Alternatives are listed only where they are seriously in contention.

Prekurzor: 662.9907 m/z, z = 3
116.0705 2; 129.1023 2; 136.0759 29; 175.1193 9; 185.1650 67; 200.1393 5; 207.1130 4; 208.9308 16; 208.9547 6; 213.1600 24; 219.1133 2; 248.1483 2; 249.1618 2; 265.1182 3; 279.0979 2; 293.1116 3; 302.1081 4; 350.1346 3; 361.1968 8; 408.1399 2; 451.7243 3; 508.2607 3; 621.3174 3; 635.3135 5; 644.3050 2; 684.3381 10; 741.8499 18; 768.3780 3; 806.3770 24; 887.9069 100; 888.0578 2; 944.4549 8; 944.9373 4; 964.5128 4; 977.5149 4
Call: VIYEDSC[+57.0215]RPVYSLTER
How sure: very high, 99%
Mods: carbamidomethylation on C7
Calculated monoisotopic mass: 1985.9517 Da
Intensity explained: 78%
Protein match: Transcriptional regulator (BSQ49_04855, A0A3S6QNT8)
Position in protein: 72-87
Residues whose order the peaks leave open: S6-R8, P9-E15
Peak annotations: y1 (175.1193) | y8 (964.5128) | y11++ (684.3381) | y12++ (741.8499) | y13++ (806.3770) | y14++ (887.9069) | y15++ (944.4549) | b2 (213.1600) | a2 (185.1650) | int YE-CO (265.1182) | int YE (293.1116) | int YED (408.1399) | imm(Y) (136.0759)

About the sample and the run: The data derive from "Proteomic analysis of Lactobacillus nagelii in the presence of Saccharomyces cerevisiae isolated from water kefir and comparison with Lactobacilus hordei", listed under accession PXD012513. Sample conditions: organism: Liquorilactobacillus hordei; strain: TMW 1.1822; material: whole culture cells; treatment: none (single culture); time: 10 hour; medium: water kefir medium. Digestion of the proteins employed trypsin. The instrument in this experiment was Q Exactive HF; ions were fragmented by HCD.